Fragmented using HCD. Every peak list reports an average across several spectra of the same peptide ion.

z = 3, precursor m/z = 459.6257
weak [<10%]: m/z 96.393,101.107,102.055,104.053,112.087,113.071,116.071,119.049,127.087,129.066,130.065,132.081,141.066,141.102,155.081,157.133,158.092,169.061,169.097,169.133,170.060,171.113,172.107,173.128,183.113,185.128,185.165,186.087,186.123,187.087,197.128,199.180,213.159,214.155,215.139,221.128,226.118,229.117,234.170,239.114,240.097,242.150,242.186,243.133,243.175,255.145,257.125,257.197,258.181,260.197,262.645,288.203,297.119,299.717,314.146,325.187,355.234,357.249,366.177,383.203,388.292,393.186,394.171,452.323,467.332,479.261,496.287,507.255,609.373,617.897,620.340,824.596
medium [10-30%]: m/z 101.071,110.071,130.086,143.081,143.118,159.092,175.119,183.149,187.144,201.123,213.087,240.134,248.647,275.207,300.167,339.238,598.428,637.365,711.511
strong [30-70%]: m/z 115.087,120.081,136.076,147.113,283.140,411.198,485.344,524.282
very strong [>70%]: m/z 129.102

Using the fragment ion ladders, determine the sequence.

Precursor (3+) at m/z 459.6257: neutral mass 1375.855 Da.

Take water plus a proton (19.018) as the start and read the y series from the C-terminus:
y1 147.113: +128.095 = K
y2 275.207: +128.094 = K
y3 388.292: +113.085 = L/I
y4 485.344: +97.052 = P
y5 598.428: +113.084 = L/I
y6 711.511: +113.083 = L/I
y7 824.596: +113.085 = L/I
Whole peptide (MH+) minus the last y ion: 552.27 = a gap that this step does not resolve

b series, N-terminal residue first, counted from a proton (1.007):
b2 143.081: +142.074 = a gap consistent with A + A
b3 240.134: +97.053 = P

Joining the ladders at b 240.134 and y 824.596: 313.14 = a gap that this step does not resolve

What the steps support is [142.074]P[313.14]LLLPLKK; they leave the rest open. Read L as L or I.

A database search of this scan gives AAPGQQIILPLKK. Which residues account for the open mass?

Gap 142.074 -> AA (142.074)
Gap 313.14 -> GQQ (313.139)
Total: 1375.855 Da calculated, 1375.855 Da from the precursor.

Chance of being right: 99%
Ion assignments:
  101.071 immonium Q
  101.107 immonium K
  115.087 a2+
  129.102 y1-H2O+
  130.086 y1-NH3+
  143.081 b2+
  147.113 y1+
  226.118 internal APG
  240.134 b3+
  243.175 y4++
  257.197 y2-H2O+
  258.181 y2-NH3+
  275.207 y2+
  283.140 internal PGQ
  299.717 y5++
  314.146 internal GQQ
  339.238 internal PLK
  355.234 internal QII
  388.292 y3+
  411.198 internal PGQQ
  452.323 internal LPLK
  467.332 y4-H2O+
  485.344 y4+
  524.282 internal PGQQI
  598.428 y5+
  617.897 y11++
  637.365 internal PGQQII
  711.511 y6+
  824.596 y7+